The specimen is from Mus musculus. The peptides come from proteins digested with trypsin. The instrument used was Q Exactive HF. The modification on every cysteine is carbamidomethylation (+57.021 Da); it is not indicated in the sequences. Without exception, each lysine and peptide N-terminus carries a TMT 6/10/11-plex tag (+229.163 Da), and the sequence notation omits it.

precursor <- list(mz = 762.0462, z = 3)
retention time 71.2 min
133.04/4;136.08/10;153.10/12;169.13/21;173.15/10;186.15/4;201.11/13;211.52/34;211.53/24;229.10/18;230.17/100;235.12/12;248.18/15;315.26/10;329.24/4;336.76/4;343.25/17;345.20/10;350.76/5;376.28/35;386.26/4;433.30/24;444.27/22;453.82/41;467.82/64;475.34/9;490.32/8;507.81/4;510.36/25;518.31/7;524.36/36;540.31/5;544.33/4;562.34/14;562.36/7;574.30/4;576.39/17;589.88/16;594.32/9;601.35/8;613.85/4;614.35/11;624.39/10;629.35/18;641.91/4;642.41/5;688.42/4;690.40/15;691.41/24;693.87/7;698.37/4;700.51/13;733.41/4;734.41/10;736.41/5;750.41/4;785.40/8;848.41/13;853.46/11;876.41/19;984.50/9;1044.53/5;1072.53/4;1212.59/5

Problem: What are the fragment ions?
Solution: {"376.28": "y1", "433.30": "y2", "562.34": "y3", "690.40": "y4", "853.46": "y5", "984.50": "y6", "1212.59": "y8", "329.24": "b1", "444.27": "b2", "629.35": "b4", "876.41": "b6", "1072.53": "b8", "544.33": "y3-H2O", "698.37": "b5-H2O", "601.35": "a4", "848.41": "a6", "1044.53": "a8", "133.04": "imm C(cam)", "136.08": "imm Y", "230.17": "intact tag"}

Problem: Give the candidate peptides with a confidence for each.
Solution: VDGQSCPVPMMYQEGK (prob. 99%)

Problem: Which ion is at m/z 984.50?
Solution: m/z 984.50 = y6; the last 6 residues (MYQEGK), charge 1+.

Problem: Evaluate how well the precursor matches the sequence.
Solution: The computed m/z is 762.0441; the error is therefore +2.8 ppm.

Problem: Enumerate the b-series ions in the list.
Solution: b1, b2, b4, b6 and b8.

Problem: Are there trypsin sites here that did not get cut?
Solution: No missed sites.